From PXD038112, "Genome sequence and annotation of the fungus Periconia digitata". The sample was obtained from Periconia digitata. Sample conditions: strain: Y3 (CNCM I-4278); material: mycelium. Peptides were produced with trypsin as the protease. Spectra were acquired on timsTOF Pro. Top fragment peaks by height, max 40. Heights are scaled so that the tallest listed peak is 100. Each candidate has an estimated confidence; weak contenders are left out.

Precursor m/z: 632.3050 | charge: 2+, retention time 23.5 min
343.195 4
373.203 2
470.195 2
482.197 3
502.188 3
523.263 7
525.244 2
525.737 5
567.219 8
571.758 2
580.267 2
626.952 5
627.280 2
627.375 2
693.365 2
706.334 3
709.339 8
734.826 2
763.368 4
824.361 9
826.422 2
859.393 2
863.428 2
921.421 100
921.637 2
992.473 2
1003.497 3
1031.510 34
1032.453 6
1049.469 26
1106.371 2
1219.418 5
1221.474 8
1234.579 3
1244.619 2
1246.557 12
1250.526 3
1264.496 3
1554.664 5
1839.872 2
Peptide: TIQPDWGYGAR
Est. probability: 99%
Other possibilities: none found
Backbone bonds with an ion: 5 of 10 | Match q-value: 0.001 | Organism: Periconia digitata | Neutral mass: 1262.595 Da | Specificity: one end was not made by the enzyme
Peaks accounted for: 343.195 is b3, 523.263 is y5, 525.244 is y9²⁺, 709.339 is y6, 824.361 is y7, 921.421 is y8, 1032.453 is y9-NH3, 1049.469 is y9